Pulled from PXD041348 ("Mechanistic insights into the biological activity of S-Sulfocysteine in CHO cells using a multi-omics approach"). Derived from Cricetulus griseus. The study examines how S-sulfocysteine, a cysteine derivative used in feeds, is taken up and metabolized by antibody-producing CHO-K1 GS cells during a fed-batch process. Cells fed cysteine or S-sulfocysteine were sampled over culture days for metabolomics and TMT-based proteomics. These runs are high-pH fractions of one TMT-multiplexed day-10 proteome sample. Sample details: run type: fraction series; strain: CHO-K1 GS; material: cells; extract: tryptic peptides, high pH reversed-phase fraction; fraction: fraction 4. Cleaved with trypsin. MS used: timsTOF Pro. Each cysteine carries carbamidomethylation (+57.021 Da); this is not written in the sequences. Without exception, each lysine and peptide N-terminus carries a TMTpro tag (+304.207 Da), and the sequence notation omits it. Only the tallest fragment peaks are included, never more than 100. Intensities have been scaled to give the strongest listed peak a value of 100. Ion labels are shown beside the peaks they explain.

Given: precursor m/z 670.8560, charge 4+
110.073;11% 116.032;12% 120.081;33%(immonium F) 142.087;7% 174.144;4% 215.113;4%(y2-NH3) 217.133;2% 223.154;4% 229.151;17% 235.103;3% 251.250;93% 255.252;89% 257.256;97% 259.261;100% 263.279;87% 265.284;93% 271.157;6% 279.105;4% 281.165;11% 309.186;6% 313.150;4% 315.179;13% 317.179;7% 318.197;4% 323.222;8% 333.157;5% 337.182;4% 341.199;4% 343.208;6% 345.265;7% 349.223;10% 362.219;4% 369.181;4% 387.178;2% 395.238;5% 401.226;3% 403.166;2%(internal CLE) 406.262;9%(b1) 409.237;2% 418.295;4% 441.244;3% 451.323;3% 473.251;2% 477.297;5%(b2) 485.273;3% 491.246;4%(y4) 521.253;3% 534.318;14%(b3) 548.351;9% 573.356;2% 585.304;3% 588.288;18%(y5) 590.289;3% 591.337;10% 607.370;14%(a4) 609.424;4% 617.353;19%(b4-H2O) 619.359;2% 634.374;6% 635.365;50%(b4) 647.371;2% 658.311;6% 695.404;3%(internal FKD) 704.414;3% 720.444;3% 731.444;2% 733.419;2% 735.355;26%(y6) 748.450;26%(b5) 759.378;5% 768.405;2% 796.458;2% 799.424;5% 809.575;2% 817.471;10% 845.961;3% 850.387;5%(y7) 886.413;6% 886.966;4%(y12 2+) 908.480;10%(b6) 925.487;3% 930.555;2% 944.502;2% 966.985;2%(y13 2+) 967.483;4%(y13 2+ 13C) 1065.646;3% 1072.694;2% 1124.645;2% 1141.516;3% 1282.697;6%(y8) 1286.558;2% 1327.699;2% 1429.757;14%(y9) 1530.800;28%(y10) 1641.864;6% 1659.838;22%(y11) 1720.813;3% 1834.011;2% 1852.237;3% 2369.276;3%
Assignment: TAGTICLETFKDFPQMGR
Reliability: 99%
PTMs: only the fixed ones
Elemental formula: C106[13C]14H192N26[15N]4O34S2
Theoretical neutral mass: 2679.4010 Da
Error: -2.3 ppm
Intensity explained: 27%
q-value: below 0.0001